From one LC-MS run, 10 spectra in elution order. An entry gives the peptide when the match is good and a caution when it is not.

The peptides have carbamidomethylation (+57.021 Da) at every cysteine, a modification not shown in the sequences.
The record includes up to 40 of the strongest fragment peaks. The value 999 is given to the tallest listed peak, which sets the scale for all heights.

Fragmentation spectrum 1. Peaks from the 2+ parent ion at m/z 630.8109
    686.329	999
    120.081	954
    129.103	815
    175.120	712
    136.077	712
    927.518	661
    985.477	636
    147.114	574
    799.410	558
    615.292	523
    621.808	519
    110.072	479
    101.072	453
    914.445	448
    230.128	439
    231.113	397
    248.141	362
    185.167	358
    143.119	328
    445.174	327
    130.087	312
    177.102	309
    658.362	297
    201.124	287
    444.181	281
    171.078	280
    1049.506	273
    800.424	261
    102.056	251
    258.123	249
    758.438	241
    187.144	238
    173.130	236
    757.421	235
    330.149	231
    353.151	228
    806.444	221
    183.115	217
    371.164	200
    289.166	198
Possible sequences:
#1 QFADIAYNYR (confident)
Modifications: none
Chemical formula: C58H81N15O17
Monoisotopic mass: 1259.5935 Da
Intensity explained: 44%
Neutral mass: 1259.607 Da
What each peak is: y5 686.329; F immonium 120.081; y1 175.120; Y immonium 136.077; y8 985.477; y6 799.410; y4 615.292; a1 101.072; y7 914.445; a2 248.141; b4-NH3 445.174; b2-H2O 258.123; b3-NH3 330.149

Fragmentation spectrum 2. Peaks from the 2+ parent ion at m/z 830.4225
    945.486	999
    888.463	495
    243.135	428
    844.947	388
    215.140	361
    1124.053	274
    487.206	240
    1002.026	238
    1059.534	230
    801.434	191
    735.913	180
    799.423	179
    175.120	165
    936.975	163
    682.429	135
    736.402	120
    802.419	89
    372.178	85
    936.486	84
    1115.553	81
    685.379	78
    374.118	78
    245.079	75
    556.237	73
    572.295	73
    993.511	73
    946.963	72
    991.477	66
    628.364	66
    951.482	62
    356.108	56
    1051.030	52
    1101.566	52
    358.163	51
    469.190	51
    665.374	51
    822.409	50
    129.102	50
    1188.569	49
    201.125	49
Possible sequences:
#1 LGEQMADLHLYNQK (tentative)
Neutral mass: 1658.830 Da
What each peak is: y6 802.419; y9 1101.566; y5 665.374; y1-H2O 129.102

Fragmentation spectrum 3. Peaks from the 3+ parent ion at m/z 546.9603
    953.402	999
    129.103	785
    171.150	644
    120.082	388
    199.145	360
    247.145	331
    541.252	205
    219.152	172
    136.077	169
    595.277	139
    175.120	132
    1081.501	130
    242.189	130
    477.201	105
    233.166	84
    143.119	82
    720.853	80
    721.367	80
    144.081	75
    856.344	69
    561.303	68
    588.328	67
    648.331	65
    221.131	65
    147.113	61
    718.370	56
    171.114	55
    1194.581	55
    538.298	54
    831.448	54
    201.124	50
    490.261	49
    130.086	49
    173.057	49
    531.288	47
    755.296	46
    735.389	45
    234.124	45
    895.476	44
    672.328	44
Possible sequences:
#1 VVVFIKPTCPYCR (confident)
Modifications: only the fixed ones
Chemical formula: C75H119N19O18S2
Monoisotopic mass: 1637.8422 Da
Intensity explained: 67%
Neutral mass: 1637.859 Da
What each peak is: y7 953.402; a2 171.150; F immonium 120.082; b2 199.145; internal-VF 247.145; y8++ 541.252; internal-VF-CO 219.152; Y immonium 136.077; y4 595.277; y1 175.120; y8 1081.501; internal-IK 242.189; y7++ 477.201; y11++ 720.853; y6 856.344; y9 1194.581; y5 755.296

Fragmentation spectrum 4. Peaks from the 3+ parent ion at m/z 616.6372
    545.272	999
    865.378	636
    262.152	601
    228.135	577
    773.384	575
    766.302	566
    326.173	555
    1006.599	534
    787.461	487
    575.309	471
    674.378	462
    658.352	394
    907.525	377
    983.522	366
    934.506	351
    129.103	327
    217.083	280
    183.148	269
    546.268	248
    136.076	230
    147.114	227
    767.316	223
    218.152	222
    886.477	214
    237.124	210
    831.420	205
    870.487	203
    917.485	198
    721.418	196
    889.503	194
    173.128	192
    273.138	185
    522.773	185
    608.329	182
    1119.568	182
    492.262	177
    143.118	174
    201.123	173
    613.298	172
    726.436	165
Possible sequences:
#1 DHPGETEVPLDLPADSR (fairly confident)
Modifications: none
Chemical formula: C78H122N22O30
Monoisotopic mass: 1846.8697 Da
Intensity explained: 40%
Neutral mass: 1846.890 Da
What each peak is: y5 545.272; b8 865.378; y2 262.152; y7 773.384; b7 766.302; internal-EVP 326.173; y6 658.352; y9 983.522; y8 886.477; y5++ 273.138; y9++ 492.262

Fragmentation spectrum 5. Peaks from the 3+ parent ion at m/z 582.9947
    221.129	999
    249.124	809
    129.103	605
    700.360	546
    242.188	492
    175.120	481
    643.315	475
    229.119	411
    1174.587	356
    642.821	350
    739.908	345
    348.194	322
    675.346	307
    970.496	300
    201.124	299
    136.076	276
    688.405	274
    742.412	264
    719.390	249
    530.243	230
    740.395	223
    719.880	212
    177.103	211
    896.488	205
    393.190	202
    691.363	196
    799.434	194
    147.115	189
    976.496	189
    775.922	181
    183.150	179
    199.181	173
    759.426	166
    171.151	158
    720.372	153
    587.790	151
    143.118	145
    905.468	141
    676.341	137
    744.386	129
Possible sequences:
#1 VPLGPGLHAYPDELIR (fairly confident)
Modifications: none
Chemical formula: C81H127N21O22
Monoisotopic mass: 1745.9465 Da
Intensity explained: 15%
Neutral mass: 1745.962 Da
What each peak is: y1 175.120; Y immonium 136.076; y6 742.412; y13++ 719.390; y8 976.496; y14++ 775.922; y7 905.468

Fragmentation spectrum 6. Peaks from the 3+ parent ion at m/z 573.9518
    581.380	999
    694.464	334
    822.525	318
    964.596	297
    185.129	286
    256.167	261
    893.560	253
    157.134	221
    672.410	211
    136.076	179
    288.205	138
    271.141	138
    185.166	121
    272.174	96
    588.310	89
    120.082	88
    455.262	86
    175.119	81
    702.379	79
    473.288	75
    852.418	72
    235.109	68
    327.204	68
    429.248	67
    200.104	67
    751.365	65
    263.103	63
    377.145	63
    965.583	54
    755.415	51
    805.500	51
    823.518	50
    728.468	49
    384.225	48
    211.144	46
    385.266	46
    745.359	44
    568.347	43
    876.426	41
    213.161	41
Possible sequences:
#1 FDYIETVTYDGIQR (fairly confident)
Modifications: none
Chemical formula: C78H114N18O26
Monoisotopic mass: 1718.8152 Da
Intensity explained: 14%
Neutral mass: 1718.834 Da
What each peak is: Y immonium 136.076; y5 588.310; F immonium 120.082; y1 175.119; y4 473.288; y7 852.418; a2 235.109; y6 751.365; b2 263.103
Probably co-isolated: ALAAQLPVLPR, 2+, precursor 574.87. Ions: b2 185.129; b3 256.167; y2 272.174; b4 327.204; b5 455.262; b6 568.347; y5 581.380; y6 694.464; y8 893.560; y9 964.596

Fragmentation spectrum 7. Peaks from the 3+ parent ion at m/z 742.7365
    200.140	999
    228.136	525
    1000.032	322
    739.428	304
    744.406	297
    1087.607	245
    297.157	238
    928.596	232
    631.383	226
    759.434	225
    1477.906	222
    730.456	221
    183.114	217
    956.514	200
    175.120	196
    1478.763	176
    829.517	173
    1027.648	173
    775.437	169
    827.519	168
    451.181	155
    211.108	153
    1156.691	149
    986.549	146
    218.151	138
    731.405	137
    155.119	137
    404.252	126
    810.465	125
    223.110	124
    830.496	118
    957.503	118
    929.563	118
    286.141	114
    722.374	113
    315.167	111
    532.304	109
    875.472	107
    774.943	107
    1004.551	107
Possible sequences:
#1 NLSYEAAPSHEVVVVVQSVAK (confident)
Modifications: none
Chemical formula: C99H160N26O32
Monoisotopic mass: 2225.1692 Da
Intensity explained: 60%
Neutral mass: 2225.188 Da
What each peak is: a2 200.140; b2 228.136; y19++ 1000.032; y14++ 739.428; b3-H2O 297.157; y9 928.596; y6 631.383; y7 730.456; y18++ 956.514; y8 829.517; y10 1027.648; internal-SYEA 451.181; b2-NH3 211.108; y11 1156.691; y2 218.151; y4 404.252; y16++ 810.465; b3 315.167; y5 532.304; y15++ 774.943

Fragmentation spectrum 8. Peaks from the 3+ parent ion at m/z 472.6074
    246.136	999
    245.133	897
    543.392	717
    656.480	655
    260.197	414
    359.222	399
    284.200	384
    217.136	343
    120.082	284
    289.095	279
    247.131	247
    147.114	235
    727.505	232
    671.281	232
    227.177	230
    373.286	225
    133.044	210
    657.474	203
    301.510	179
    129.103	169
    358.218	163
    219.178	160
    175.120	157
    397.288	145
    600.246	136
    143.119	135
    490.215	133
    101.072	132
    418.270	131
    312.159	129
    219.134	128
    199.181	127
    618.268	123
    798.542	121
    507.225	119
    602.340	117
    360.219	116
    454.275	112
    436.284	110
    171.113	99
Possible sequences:
#1 ESLCQAALGLILK (confident)
Modifications: only the fixed ones
Chemical formula: C62H110N16O19S
Monoisotopic mass: 1414.7854 Da
Intensity explained: 41%
Neutral mass: 1414.800 Da
What each peak is: y5 543.392; y6 656.480; y2 260.197; internal-LGL 284.200; y1 147.114; y7 727.505; b6-H2O 671.281; y3 373.286; C(cam) immonium 133.044; y1-H2O 129.103; b5-H2O 600.246; Q immonium 101.072; b3-H2O 312.159; b5 618.268; y8 798.542

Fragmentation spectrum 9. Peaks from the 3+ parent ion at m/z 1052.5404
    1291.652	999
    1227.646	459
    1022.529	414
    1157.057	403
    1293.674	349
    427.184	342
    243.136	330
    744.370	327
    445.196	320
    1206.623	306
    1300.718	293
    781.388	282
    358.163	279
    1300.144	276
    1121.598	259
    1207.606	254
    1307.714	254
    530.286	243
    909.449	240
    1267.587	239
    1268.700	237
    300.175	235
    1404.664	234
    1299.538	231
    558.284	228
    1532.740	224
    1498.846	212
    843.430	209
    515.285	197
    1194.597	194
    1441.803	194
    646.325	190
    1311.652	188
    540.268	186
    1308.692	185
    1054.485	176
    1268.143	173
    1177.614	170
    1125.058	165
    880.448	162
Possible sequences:
#1 LEDSLWVSLTDQHVQLPMAM(ox)TAENLAVK (leaning)
#2 LEDSLWVSLTDQHVQLPM(ox)AMTAENLAVK (doubtful)
The doubt is over which residue is modified.
Neutral mass: 3154.599 Da
What each peak is under the best match: y12 1291.652; y12-CH4SO 1227.646; b4-H2O 427.184; b2 243.136; b6 744.370; b4 445.196; y22++ 1206.623; b3 358.163; a5 530.286; b5 558.284; b7 843.430; y11 1194.597; y12++ 646.325; b5-H2O 540.268

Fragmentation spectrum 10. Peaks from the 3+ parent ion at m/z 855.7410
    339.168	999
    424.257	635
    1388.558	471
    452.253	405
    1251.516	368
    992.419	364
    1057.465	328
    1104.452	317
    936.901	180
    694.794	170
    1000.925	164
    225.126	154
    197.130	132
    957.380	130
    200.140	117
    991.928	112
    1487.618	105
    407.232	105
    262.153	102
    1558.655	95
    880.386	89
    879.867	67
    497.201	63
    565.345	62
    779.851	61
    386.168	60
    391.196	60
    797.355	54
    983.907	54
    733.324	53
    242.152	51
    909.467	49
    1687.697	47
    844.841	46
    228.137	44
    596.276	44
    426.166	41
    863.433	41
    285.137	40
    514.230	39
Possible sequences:
#1 (pyro)-QLNIIQNAEAVHFFCNYEESR (confident)
Modifications: cyclisation to pyroglutamate on the N-terminus
Chemical formula: C113H165N31O36S
Monoisotopic mass: 2564.1754 Da
Intensity explained: 90%
Neutral mass: 2564.201 Da
What each peak is: b3 339.168; a4 424.257; y10 1388.558; b4 452.253; y9 1251.516; y16-NH3++ 992.419; y17++ 1057.465; y8 1104.452; y15++ 936.901; y10++ 694.794; y16++ 1000.925; b2 225.126; a2 197.130; y7 957.380; internal-LN-CO 200.140; y16-H2O++ 991.928; y11 1487.618; y2 262.153; y12 1558.655; y14++ 879.867; b5 565.345; y12++ 779.851; internal-NAEA 386.168; y3 391.196; y6 797.355; internal-IQ 242.152; y13 1687.697; internal-LN 228.137; internal-HF 285.137

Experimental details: Source organism: Homo sapiens. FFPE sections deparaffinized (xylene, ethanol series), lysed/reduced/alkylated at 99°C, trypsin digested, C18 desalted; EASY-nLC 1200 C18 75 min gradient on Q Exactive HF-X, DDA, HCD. Conditions of this sample: material: kidney biopsy, formalin-fixed paraffin-embedded; clinical group: focal segmental glomerulosclerosis (children). Enzymatic digestion was performed using trypsin. Note that fragmentation was by HCD.